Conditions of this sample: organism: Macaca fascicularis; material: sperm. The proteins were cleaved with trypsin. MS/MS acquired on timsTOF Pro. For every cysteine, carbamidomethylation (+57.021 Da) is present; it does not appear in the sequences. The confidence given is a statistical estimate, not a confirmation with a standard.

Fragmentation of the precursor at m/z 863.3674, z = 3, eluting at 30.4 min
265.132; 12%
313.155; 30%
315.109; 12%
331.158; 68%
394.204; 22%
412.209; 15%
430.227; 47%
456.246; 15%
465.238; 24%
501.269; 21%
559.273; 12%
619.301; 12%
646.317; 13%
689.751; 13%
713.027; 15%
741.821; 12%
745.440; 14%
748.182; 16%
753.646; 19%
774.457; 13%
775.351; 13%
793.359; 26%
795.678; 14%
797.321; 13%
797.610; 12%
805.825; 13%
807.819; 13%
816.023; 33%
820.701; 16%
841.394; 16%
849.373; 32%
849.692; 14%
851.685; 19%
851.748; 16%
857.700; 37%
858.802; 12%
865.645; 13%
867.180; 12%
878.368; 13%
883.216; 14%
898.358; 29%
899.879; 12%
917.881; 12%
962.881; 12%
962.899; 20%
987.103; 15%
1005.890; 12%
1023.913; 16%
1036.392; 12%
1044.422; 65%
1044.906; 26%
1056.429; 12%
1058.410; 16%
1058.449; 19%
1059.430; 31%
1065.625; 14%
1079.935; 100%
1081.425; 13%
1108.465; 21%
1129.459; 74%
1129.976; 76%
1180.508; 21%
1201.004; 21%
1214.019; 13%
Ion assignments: 805.825 -> y11²⁺ | 898.358 -> y13²⁺ | 962.899 -> y14²⁺ | 1044.422 -> y15²⁺ | 1079.935 -> y16²⁺ | 1129.459 -> y17²⁺ | 331.158 -> b4 | 430.227 -> b5 | 501.269 -> b6 | 793.359 -> b8 | 797.321 -> y11-NH3²⁺ | 1214.019 -> y19-NH3²⁺ | 313.155 -> b4-H2O | 412.209 -> b5-H2O | 646.317 -> b7-H2O | 775.351 -> b8-H2O | 857.700 -> parent-NH3³⁺
Possible identities:
1. GSSVVAYEGQSWHDYCFHCKK(+43.01) (25%)
2. GSSVVAYEGQSWHDYCFHCK(+43.01)K (10%)
3. another sequence or form (65%)
These differ only in where the modification sits.
Measured neutral mass: 2587.080 Da